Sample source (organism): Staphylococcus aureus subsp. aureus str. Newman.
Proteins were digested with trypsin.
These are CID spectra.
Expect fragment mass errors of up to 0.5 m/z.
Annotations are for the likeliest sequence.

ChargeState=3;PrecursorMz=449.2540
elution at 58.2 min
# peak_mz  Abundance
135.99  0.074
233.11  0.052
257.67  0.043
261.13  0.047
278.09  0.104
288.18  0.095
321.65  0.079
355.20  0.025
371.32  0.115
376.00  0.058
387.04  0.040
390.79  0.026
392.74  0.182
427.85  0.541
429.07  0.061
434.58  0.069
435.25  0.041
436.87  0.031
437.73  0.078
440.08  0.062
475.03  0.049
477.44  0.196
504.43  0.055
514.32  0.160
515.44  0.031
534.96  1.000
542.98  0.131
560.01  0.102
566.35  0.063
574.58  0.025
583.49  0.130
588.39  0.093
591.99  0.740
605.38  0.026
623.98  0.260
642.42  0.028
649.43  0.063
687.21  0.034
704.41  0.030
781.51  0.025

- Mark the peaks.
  {"288.18": "y2 +IR", "514.32": "y4 +PE", "257.67": "y4++", "642.42": "y5 +K", "321.65": "y5++", "371.32": "y6++ +V", "427.85": "y7++ +L", "477.44": "y8++ +V", "534.96": "y9++ +D", "591.99": "y10++ +N", "278.09": "b2 +YN", "605.38": "b5 +DVL", "704.41": "b6 +V", "261.13": "b2-NH3", "515.44": "y4 13C"}

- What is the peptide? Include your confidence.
  YNDVLVKPEIR
ID confidence: 0.99
Other contenders: n/a

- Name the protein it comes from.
  Tryptophan--tRNA ligase (trpS, P67592), residues 166 to 176.